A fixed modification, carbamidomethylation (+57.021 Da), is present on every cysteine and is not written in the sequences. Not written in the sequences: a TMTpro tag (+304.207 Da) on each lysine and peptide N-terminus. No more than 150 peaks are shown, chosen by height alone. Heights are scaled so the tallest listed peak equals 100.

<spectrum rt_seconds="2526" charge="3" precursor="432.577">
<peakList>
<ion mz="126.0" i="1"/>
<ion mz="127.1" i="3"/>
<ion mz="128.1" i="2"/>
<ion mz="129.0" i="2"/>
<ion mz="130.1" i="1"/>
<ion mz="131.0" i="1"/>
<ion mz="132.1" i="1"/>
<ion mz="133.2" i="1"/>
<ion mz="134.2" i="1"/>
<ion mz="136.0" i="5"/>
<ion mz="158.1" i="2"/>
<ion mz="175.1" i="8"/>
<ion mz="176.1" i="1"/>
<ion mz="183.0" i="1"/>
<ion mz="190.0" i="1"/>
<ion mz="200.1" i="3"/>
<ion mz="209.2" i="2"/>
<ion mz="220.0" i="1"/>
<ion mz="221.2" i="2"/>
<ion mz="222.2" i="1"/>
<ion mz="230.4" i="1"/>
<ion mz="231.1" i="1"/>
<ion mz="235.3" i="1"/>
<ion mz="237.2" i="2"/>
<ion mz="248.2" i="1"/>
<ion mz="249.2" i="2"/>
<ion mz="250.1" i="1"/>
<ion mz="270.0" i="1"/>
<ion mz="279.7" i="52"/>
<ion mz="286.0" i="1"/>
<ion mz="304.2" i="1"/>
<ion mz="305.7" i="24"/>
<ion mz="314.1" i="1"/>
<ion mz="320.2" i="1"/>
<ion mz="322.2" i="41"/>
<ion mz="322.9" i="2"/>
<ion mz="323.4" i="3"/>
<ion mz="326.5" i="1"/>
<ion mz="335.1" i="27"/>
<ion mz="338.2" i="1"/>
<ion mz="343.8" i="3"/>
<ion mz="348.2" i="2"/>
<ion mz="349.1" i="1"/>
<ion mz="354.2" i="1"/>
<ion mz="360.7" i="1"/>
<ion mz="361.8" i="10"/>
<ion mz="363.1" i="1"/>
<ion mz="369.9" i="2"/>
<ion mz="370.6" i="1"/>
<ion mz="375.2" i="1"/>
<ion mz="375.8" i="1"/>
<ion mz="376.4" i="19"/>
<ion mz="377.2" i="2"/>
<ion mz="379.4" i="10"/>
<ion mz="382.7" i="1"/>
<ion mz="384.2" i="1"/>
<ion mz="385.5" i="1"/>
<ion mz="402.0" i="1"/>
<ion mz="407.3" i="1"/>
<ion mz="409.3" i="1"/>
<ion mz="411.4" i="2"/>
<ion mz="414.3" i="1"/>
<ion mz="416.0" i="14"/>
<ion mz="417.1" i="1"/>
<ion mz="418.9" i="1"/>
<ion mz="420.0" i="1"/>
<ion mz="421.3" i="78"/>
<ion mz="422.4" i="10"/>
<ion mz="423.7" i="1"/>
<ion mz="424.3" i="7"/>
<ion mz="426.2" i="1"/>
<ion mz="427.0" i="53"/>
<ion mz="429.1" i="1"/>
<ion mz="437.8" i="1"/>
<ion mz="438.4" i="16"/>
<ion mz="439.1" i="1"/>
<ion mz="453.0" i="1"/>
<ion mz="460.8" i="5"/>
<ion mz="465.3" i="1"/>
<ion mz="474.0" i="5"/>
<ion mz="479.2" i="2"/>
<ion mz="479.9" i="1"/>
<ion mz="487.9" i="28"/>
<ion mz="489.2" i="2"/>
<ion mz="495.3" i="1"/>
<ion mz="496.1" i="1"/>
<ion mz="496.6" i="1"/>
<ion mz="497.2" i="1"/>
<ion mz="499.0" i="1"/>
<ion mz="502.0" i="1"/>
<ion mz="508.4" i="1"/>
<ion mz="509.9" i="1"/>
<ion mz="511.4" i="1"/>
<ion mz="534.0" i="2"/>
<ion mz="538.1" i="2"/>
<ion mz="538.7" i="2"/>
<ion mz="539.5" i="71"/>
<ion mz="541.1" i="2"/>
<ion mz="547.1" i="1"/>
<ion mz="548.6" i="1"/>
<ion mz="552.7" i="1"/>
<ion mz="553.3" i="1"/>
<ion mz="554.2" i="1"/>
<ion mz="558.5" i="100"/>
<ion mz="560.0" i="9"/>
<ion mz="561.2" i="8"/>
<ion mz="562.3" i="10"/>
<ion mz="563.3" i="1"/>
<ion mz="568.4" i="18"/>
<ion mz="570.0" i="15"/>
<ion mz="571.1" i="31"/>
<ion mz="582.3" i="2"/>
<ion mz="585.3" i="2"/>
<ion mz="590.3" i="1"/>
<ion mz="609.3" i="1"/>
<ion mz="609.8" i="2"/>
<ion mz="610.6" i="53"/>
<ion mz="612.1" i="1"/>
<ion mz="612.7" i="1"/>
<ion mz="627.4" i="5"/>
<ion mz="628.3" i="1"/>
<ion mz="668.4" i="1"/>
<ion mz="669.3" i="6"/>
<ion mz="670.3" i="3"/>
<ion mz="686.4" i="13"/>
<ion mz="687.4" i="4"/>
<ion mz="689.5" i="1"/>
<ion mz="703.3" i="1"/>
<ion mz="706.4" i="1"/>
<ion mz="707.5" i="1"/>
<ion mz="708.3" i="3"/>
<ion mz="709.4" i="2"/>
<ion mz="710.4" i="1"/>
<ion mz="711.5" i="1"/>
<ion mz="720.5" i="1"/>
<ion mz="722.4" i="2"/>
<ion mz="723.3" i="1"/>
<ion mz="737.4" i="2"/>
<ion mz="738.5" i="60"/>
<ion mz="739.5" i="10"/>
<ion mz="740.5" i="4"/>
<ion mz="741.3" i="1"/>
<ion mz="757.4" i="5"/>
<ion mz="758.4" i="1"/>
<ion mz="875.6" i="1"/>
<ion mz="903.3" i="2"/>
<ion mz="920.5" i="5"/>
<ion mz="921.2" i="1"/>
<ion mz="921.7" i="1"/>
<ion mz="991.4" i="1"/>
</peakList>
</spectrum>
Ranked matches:
1) AYAQHVFR	99%
Modified residues: only the fixed ones; Matched intensity: 70%; Cleavages seen: 7 of 7; Source protein: Recoverin (Rcvrn, P34057); Location: 64-71; Organism: Mus musculus; Measured neutral mass: 1294.709 Da; Order taken from the database: none
Identified fragments: 175.1 y1, 322.2 y2, 421.3 y3, 558.5 y4, 279.7 y4^2+, 686.4 y5, 343.8 y5^2+, 757.4 y6, 379.4 y6^2+, 920.5 y7, 460.8 y7^2+, 376.4 b1, 539.5 b2, 610.6 b3, 305.7 b3^2+, 738.5 b4, 438.4 b5^2+, 487.9 b6^2+, 427.0 precursor-18^3+, 136.0 imm(Y), 377.2 b1 M+1, 422.4 y3 M+1, 687.4 y5 M+1, 739.5 b4 M+1, 758.4 y6 M+1

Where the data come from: Sample species: Mus musculus. The sample: material: retina; mixed conditions: nine mouse strains at 4, 12 and 18 months, both sexes, plus pooled carrier channel. The proteins had been digested by trypsin. Fragmentation: CID; instrument: Orbitrap Eclipse. MS2 resolution: low (0.5 m/z tolerance).